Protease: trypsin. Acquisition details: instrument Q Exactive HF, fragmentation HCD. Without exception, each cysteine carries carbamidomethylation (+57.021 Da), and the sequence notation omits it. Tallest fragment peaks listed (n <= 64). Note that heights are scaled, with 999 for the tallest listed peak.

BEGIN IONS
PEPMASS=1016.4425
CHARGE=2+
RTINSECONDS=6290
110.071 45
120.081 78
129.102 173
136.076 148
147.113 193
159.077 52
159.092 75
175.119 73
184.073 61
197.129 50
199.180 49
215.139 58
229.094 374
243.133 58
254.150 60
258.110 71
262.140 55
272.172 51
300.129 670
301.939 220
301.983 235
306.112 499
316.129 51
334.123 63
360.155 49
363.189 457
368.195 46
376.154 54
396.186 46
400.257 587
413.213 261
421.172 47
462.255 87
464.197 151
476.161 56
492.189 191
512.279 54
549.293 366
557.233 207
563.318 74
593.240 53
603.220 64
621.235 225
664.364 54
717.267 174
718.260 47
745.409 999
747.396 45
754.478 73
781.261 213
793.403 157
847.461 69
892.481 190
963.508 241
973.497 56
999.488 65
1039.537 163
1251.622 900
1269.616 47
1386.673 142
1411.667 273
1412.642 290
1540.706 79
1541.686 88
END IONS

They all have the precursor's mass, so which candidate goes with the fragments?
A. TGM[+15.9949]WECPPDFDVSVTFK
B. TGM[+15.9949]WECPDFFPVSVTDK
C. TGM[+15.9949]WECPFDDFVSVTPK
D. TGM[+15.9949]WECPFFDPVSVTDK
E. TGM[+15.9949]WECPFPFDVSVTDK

The peptide is TGM[+15.9949]WECPDFFPVSVTDK (B). Matched b and y ions stand at 9 for A, 16 for B, 10 for C, 14 for D and 13 for E.

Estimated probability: 0.99
Marked peaks: {"120.081": "immonium F", "129.102": "y1-H2O", "147.113": "y1", "159.077": "b2", "159.092": "immonium W", "197.129": "internal PV", "262.140": "y2", "306.112": "b3", "316.129": "internal WE", "334.123": "internal M[+15.9949]W", "360.155": "internal PDF", "363.189": "y3", "462.255": "y4", "464.197": "a4", "476.161": "internal WEC", "492.189": "b4", "549.293": "y5", "557.233": "b5-CH4SO", "593.240": "a5", "603.220": "b5-H2O", "621.235": "b5", "717.267": "b6-CH4SO", "745.409": "y7", "781.261": "b6", "892.481": "y8", "1039.537": "y9", "1251.622": "y11", "1411.667": "y12", "1540.706": "y13"}